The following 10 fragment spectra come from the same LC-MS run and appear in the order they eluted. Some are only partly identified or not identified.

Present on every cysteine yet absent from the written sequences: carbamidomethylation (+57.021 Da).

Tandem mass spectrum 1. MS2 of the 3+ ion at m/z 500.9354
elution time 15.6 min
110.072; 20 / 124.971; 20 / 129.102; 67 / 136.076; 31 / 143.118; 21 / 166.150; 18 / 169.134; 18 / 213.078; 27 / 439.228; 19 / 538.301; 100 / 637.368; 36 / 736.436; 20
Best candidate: LADRGHDVVVYTR
Conf.: 0.90
Labelled peaks:
mz,ion
110.072,Imm-H
136.076,Imm-Y
439.228,y3
538.301,y4
637.368,y5
736.436,y6

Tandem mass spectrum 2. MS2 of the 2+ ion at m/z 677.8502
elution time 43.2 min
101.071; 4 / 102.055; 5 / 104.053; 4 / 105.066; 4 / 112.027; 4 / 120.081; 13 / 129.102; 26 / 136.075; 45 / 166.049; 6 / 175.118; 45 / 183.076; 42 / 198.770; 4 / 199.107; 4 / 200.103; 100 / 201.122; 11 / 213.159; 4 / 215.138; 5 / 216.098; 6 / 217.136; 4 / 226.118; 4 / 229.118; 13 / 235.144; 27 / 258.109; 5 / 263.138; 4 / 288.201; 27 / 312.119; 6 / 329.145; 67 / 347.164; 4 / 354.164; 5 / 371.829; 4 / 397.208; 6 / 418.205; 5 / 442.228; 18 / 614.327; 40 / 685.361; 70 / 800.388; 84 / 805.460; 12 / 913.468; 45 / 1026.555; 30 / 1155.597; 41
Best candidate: AQELIDAPVAGDR
Conf.: 0.99
Labelled peaks:
mz,ion
101.071,Imm-Q
102.055,Imm-E
175.118,y1
183.076,b2-NH3
200.103,b2
201.122,int. ID-CO
229.118,int. ID
258.109,int. QE
312.119,b3-NH3
329.145,b3
347.164,y3
397.208,int. IDAP
418.205,y4
442.228,b4
614.327,y6
685.361,y7
800.388,y8
913.468,y9
1026.555,y10
1155.597,y11

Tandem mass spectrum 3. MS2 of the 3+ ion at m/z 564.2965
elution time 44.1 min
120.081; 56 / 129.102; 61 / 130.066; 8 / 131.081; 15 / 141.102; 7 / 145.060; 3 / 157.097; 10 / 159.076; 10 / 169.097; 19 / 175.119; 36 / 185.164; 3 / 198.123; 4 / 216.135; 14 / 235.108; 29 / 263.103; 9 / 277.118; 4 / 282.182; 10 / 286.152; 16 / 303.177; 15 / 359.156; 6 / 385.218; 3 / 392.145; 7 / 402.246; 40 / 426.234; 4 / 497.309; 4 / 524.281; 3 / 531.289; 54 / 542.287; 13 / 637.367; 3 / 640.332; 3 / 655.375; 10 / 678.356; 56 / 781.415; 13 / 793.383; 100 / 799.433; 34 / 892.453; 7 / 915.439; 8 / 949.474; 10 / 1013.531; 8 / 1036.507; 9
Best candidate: GTSKPALSGVDFEVQR
Conf.: 0.99
Labelled peaks:
mz,ion
120.081,Imm-F
129.102,int. GV-CO
131.081,a2
141.102,int. PA-CO
145.060,int. SG
157.097,int. GV
159.076,b2
169.097,int. PA
175.119,y1
198.123,int. SK-H2O
216.135,int. SK
235.108,int. DF-CO
263.103,int. DF
277.118,int. FE
282.182,int. PAL
286.152,y2-NH3
303.177,y2
359.156,int. SGVD
385.218,y3-NH3
392.145,int. DFE
402.246,y3
426.234,int. PALSG
524.281,b6-H2O
531.289,y4
637.367,b7-H2O
655.375,b7
678.356,y5
781.415,b9-H2O
793.383,y6
799.433,b9
892.453,y7
949.474,y8
1013.531,b11
1036.507,y9

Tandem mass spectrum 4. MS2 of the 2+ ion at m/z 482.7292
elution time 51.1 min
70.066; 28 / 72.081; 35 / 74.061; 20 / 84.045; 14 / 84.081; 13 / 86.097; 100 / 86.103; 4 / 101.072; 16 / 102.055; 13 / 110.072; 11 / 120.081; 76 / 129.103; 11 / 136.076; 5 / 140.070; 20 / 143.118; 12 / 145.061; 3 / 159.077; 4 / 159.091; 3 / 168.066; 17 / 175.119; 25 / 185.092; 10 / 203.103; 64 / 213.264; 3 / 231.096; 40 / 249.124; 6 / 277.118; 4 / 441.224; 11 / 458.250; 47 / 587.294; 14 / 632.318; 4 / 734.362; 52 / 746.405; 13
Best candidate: TEFEPWR
Conf.: 0.99
Labelled peaks:
mz,ion
70.066,Imm-P
74.061,a1
84.045,Imm-E-H2O
102.055,Imm-E
120.081,Imm-F
159.091,Imm-W
175.119,y1
203.103,a2
231.096,b2
249.124,int. EF-CO
277.118,int. EF
441.224,y3-NH3
458.250,y3
587.294,y4
734.362,y5

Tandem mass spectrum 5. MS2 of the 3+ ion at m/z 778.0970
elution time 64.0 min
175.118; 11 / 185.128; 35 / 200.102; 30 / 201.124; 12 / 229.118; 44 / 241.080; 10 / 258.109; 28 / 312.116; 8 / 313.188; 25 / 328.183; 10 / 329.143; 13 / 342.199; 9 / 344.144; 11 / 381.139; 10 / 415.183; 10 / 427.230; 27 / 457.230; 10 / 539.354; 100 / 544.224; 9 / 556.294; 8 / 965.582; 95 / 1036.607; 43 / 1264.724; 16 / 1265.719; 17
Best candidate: LAQEADLDLVEVAPNSKPPVVK
Conf.: 0.90
Labelled peaks:
mz,ion
185.128,b2
200.102,int. AQ
201.124,int. DL-CO
229.118,int. DL
258.109,int. QE
313.188,b3
328.183,int. DLV
329.143,int. AQE
342.199,int. LDL
344.144,int. DLD
415.183,int. ADLD
427.230,int. PNSK
457.230,int. DLDL
539.354,y5
965.582,y9
1036.607,y10
1264.724,y12
1265.719,y12 M+1

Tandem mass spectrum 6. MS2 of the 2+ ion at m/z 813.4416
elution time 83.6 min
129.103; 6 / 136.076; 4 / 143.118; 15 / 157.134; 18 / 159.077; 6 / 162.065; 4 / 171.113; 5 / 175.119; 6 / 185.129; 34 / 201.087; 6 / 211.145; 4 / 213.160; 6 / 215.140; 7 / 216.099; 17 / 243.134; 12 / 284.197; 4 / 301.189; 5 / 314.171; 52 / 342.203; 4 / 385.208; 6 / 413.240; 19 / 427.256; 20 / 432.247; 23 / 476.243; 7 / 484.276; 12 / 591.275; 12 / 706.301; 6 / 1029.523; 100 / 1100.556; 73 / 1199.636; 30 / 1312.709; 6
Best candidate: LAELVAPLIDDETAR
Conf.: 0.99
Labelled peaks:
mz,ion
143.118,int. VA-CO
157.134,a2
171.113,int. VA
175.119,y1
185.129,b2
201.087,int. AE
211.145,int. PL
213.160,int. LV
215.140,int. EL-CO
243.134,int. EL
284.197,int. LVA
314.171,b3
342.203,int. ELV
413.240,int. AELV
427.256,b4
476.243,y4
591.275,y5
706.301,y6
1029.523,y9
1100.556,y10
1199.636,y11
1312.709,y12

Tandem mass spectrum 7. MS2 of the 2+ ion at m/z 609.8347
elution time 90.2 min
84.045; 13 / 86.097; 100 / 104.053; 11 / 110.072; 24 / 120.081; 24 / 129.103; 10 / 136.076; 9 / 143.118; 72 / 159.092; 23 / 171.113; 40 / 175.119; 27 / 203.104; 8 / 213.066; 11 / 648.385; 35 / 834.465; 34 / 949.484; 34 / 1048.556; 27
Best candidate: AVVDWGFVGLR
Conf.: 0.99
Labelled peaks:
mz,ion
86.097,Imm-L/I
120.081,Imm-F
143.118,a2
159.092,Imm-W
171.113,b2
175.119,y1
648.385,y6
834.465,y7
949.484,y8
1048.556,y9

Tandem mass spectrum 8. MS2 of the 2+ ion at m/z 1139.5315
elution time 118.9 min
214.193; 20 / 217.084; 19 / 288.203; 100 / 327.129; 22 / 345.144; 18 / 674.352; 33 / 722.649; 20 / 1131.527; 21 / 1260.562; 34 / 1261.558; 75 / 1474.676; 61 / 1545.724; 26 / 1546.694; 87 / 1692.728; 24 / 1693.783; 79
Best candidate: GASEQLFADVEAEAADAAEDLR
Conf.: 0.90
Labelled peaks:
mz,ion
217.084,int. SE
288.203,y2
327.129,b4-H2O
345.144,b4
674.352,y6
1131.527,y11
1260.562,y12
1474.676,y14
1545.724,y15

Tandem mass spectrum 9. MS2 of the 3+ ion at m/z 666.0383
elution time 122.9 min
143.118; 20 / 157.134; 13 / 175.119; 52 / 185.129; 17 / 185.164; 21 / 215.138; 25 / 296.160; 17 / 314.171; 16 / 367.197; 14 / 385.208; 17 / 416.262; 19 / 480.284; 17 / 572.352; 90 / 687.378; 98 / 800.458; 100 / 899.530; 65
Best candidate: ELAALAETAGAVVLDGVLQR
Conf.: 0.90
Labelled peaks:
mz,ion
157.134,int. LA-CO
175.119,y1
185.129,int. LA
215.138,a2
296.160,b3-H2O
314.171,b3
367.197,b4-H2O
385.208,b4
416.262,y3
480.284,b5-H2O
572.352,y5
687.378,y6
800.458,y7
899.530,y8

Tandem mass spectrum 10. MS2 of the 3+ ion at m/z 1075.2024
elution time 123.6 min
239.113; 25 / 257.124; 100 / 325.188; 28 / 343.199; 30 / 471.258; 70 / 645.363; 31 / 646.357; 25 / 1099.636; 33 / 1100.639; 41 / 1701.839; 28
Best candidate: TLQQITIEDAAAADEIFSVLM[+15.9949]GEDVESRR
Conf.: 0.60
Labelled peaks:
mz,ion
325.188,b3-H2O
343.199,b3
471.258,b4
646.357,y5

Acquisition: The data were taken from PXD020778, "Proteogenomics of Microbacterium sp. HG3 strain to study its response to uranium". Sample from Microbacterium sp. Recorded for this sample: strain: HG3. Cleaved with trypsin. The instrument in this experiment was Q Exactive HF.